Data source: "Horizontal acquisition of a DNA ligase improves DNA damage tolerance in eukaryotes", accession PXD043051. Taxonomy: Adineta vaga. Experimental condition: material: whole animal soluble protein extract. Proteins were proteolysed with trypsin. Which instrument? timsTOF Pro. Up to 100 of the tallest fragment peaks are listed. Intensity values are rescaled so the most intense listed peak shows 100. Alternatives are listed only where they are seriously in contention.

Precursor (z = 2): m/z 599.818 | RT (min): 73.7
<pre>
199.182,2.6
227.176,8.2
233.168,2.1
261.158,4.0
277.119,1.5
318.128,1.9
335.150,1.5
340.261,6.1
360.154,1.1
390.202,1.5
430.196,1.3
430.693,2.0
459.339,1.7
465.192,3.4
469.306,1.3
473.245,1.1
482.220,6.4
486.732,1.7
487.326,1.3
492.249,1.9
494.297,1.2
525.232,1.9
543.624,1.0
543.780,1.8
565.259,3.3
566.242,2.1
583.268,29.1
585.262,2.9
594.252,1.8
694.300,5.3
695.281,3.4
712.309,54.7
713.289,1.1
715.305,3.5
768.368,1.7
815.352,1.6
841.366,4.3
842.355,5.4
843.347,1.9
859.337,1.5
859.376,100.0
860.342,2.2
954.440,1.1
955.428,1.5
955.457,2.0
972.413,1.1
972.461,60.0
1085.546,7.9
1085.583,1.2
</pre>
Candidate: LLIFETFC[Carbamidomethyl]R 99%
Chemical formula: C56H87N13O14S
Annotation:
| m/z | ion |
|---|---|
| 859.38 | y6 |
| 972.46 | y7 |
| 712.31 | y5 |
| 583.27 | y4 |
| 227.18 | b2 |
| 1085.55 | y8 |
| 482.22 | y3 |
| 340.26 | b3 |
| 842.36 | y6-NH3 |
| 694.30 | y5-H2O |
| 841.37 | y6-H2O |
| 261.16 | int. IF |
| 695.28 | y5-NH3 |
| 465.19 | y3-NH3 |
| 565.26 | y4-H2O |
| 199.18 | a2 |
| 566.24 | y4-NH3 |
| 318.13 | y2-NH3 |
| 525.23 | int. FETF |
| 486.73 | y7++ |
| 955.43 | y7-NH3 |
| 335.15 | y2 |
| 390.20 | int. IFE |
| 277.12 | int. FE |
| 487.33 | b4 |
| 430.20 | y6++ |
| 954.44 | y7-H2O |